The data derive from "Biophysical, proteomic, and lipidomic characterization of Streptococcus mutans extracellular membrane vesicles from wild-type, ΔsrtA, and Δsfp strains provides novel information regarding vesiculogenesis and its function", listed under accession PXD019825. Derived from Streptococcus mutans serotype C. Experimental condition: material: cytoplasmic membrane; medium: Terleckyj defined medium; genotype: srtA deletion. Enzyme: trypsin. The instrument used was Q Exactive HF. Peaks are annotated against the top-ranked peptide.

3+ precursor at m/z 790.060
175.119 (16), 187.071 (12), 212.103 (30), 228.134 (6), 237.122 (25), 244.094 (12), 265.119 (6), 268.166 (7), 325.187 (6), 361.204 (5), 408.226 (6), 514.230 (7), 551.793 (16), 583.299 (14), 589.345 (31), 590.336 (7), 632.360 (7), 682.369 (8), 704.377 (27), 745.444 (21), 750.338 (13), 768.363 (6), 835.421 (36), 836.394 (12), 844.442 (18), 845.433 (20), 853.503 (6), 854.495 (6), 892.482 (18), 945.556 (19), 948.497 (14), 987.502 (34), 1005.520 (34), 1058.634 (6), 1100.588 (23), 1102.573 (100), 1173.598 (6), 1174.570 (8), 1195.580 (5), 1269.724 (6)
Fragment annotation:
- y_1, 175.119
- int(GE), 187.071
- a_2, 237.122
- int(DQ), 244.094
- b_2, 265.119
- int(PGL), 268.166
- int(PGLMD), 514.230
- y_10(2+), 551.793
- y_5, 589.345
- y_6, 704.377
- b_7-H2O, 750.338
- b_7, 768.363
- y_7, 835.421
- y_8, 948.497
- y_9-H2O, 987.502
- y_9, 1005.520
- y_10, 1102.573
- y_11, 1173.598
- b_11, 1195.580
Ranking:
- TYGEGFIIADQAPGLMDMAVIR (confidence 90%)
Modified residues: none
Calculated monoisotopic mass: 2367.1603 Da
Matched intensity: 62%
Bonds covered: 10 of 21
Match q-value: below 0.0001
Taxon: Streptococcus mutans
Order taken from the database: T1-Y2, G3-I7, I8-Q11, M18-I21
Probable co-eluting peptide: FANIHVTFGIPNLTVLTAVVDK, 3+, precursor 790.45. Ions: b_5 583.299, y_6 632.360, b_6 682.369, y_7 745.444, y_9 945.556, b_10 1100.588